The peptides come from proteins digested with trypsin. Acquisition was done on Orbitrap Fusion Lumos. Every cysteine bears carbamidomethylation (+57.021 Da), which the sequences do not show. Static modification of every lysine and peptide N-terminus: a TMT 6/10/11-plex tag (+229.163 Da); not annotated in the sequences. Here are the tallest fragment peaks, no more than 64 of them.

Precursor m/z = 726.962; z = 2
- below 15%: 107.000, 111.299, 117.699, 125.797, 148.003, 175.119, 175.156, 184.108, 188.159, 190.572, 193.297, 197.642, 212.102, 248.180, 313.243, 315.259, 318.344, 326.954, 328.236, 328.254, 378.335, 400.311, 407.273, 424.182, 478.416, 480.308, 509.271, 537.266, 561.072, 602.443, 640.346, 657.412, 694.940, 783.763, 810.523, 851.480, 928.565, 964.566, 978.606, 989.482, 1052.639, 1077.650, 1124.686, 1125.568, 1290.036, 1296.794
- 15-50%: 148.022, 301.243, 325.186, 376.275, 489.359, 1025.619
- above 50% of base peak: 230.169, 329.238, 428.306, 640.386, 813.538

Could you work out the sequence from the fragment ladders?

With a charge of 2+, the precursor at m/z 726.962 amounts to 1451.909 Da as a neutral molecule.

Stepping through the y ions from the C-terminus, beginning from water plus a proton (19.018):
y1 376.275: +357.257 = K(+229.16)
y2 489.359: +113.084 = L/I
y3 602.443: +113.084 = L/I
y5 813.538: +211.095 = maybe N + P; order not shown
y6 928.565: +115.027 = D
y7 1025.619: +97.054 = P
y8 1124.686: +99.067 = V
Last y -> MH+ (whole peptide): 328.23 = V with the terminal +229.16

The b series goes from the N-terminus, and its starting value is a proton (1.007):
b1 329.238: +328.231 = V with the terminal +229.16
b2 428.306: +99.068 = V
b4 640.386: +212.080 = maybe D + P; order not shown
b6 851.480: +211.094 = maybe N + P; order not shown
b7 964.566: +113.086 = L/I
b8 1077.650: +113.084 = L/I
Delta mass, final b ion to full peptide (MH+ minus water): 357.26 = K(+229.16)

These steps get as far as VVPD{211.094}LLK, leaving the gaps open. Any L could be I.

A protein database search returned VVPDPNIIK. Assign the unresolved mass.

211.094 Da is PN, whose residues add up to 211.096.
Its calculated mass is 1451.912 Da, and the precursor gives 1451.909.

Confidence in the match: secure
Fragment matches:
mz,ion
184.11,internal PN-CO
212.10,internal PN
230.17,intact tag
301.24,a1
325.19,internal PNI
329.24,b1
376.28,y1
400.31,a2
407.27,y5(2+)
424.18,internal PDPN
428.31,b2
489.36,y2
537.27,internal PDPNI
602.44,y3
640.39,b4
813.54,y5
851.48,b6
928.57,y6
964.57,b7
1025.62,y7
1077.65,b8
1124.69,y8